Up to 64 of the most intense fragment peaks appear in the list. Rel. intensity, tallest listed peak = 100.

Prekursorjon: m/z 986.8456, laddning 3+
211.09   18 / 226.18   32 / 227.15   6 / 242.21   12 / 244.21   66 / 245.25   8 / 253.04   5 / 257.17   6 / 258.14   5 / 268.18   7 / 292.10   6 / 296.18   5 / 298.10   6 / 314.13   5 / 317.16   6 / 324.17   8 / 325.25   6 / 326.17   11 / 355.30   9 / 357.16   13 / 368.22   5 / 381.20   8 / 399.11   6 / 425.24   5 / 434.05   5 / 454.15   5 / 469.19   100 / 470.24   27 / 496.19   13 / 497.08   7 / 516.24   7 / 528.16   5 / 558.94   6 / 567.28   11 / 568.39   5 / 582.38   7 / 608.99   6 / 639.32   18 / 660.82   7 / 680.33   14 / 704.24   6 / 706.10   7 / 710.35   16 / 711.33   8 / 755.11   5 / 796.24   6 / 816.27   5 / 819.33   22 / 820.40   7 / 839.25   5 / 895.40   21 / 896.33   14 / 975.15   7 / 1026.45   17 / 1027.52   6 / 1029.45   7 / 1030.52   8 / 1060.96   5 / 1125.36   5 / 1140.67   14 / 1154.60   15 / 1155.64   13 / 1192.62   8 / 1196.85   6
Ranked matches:
#1 GIADPLIGSVHDPIYQGAGAMGQAGIPQPK (very high)
Mods: none
Formula: C131H208N36O40S
Precursor error: +2.7 ppm
Explained intensity: 57%
Protein's organism: Bacillus subtilis
Fragment annotation: {"y2-H2O": 226.18, "b3": 242.21, "y2": 244.21, "b4": 357.16, "b5": 454.15, "y4": 469.19, "y4 isotope": 470.24, "b6": 567.28, "b6 isotope": 568.39, "y5": 582.38, "y6": 639.32, "b7": 680.33, "y7": 710.35, "y7 isotope": 711.33, "y9": 895.40, "y9 isotope": 896.33, "y10": 1026.45, "y10 isotope": 1027.52, "b22^2": 1060.96, "y12": 1154.60, "y12 isotope": 1155.64}

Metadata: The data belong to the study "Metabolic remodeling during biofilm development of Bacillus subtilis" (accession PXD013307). Taxonomy: Bacillus subtilis subsp. subtilis NCIB 3610 = ATCC 6051 = DSM 10. The sample: strain: NCIB 3610; material: pellicle biofilm cells; time: 32 h. The proteins had been digested by trypsin. Fragmented by HCD. Expect fragment mass errors of up to 0.5 m/z.